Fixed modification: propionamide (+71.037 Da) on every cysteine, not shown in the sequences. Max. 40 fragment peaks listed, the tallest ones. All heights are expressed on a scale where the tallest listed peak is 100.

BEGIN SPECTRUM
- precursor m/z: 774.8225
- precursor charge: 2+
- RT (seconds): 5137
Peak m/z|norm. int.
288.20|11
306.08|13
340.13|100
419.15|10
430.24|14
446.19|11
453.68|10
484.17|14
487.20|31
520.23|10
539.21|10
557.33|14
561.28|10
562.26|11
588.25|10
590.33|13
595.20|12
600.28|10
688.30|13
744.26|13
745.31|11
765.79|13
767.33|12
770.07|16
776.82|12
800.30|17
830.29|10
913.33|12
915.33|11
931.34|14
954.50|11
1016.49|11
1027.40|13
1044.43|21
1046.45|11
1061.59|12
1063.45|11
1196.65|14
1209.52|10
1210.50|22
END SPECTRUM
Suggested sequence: MEGNAEESTLFCF
Confidence in the match: 85%
Intensity explained: 37%
Bond coverage: 4 of 12
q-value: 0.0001
Peak assignments:
* 340.13 = y2+
* 487.20 = y3+
* 600.28 = y4+
* 744.26 = b7-NH3+
* 830.29 = b8-H2O+
* 931.34 = b9-H2O+
* 1044.43 = b10-H2O+
* 1046.45 = y8+
* 1209.52 = b11+

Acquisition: The sample was taken from Homo sapiens. Cleaved with trypsin. Spectrometer: timsTOF Pro.